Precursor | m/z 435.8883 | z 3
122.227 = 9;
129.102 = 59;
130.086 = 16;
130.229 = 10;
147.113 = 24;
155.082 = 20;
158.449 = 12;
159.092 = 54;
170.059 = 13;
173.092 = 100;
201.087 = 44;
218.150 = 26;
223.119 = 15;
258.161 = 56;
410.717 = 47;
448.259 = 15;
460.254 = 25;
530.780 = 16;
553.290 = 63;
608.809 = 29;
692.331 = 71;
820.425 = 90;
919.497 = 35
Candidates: {"AEWVKDEMVAK": "confident, 99%"}
Modifications: none
Theoretical neutral mass: 1304.6435 Da
Precursor error: -0.3 ppm
Share of listed intensity explained: 82%
Cleavages seen: 7 of 10
From protein: Short chain dehydrogenase (FEAC_14400, A0A0D8FU45)
Residues: 239-249
Protein's organism: Ferrimicrobium acidiphilum
Residues whose order the peaks leave open: A1-E2, D6-E7, M8-V9
Peak assignments: a2 173.09; y7 820.43; y6 692.33; y9^2+ 553.29; y1-18 129.10; Imm-W 159.09; y7^2+ 410.72; b2 201.09; y8 919.50; y10-18^2+ 608.81; y2 218.15; y8^2+ 460.25; y1 147.11; y1-17 130.09; y4 448.26

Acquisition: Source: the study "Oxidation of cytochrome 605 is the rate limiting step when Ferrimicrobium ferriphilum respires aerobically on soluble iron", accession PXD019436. The origin of the sample is Ferrimicrobium acidiphilum DSM 19497. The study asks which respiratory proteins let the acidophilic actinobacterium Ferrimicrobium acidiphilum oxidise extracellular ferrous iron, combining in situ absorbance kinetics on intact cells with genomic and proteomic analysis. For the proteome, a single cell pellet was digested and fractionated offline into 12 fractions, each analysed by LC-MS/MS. Sample conditions: strain: DSM 19497; material: cells. Enzyme used for proteolysis: trypsin. MS instrument: Orbitrap Fusion | fragmentation: HCD.